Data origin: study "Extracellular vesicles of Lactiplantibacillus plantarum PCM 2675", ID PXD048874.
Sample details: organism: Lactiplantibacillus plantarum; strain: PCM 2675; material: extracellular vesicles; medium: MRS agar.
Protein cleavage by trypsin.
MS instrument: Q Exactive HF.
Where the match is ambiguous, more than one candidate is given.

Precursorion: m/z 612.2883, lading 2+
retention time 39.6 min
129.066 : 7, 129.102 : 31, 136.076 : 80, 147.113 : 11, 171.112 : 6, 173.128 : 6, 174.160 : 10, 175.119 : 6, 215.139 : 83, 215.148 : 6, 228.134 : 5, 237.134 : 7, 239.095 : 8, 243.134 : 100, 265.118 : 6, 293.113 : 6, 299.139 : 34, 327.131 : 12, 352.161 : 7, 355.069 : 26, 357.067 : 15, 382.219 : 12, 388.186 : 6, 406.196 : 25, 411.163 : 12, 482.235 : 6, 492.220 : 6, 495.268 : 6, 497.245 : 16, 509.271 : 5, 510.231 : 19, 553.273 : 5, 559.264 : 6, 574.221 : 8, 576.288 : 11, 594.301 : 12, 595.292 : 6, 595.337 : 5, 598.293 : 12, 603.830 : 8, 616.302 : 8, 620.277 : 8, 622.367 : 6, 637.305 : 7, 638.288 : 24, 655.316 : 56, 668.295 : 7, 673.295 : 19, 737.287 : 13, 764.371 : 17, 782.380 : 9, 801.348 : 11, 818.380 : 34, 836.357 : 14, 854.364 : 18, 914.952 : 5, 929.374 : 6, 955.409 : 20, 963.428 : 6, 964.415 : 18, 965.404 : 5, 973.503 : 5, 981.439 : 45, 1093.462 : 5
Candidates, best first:
1) LEYYGTNHVQ	firm, 99%
Mods: none
Chemical formula: C55H78N14O18
Monoisotopic mass: 1222.5619 Da
Precursor mass error: +0.2 ppm
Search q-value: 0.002
Cleavage: one end was not made by the enzyme
What each peak is:
- b2, 243.134
- a2, 215.139
- imm(Y), 136.076
- y6, 655.316
- y8, 981.439
- int YY-CO, 299.139
- y7, 818.380
- b3, 406.196
- y6-NH3, 638.288
- y8-NH3, 964.415
- y4, 497.245
- int YY, 327.131
- y5, 598.293
- y7-NH3, 801.348
- y6-H2O, 637.305
- int HV, 237.134
- y1-H2O, 129.066
- int EY-CO, 265.118
- y8-H2O, 963.428
- b3-H2O, 388.186
- int EY, 293.113
- y2-H2O, 228.134
- y9-NH3, 1093.462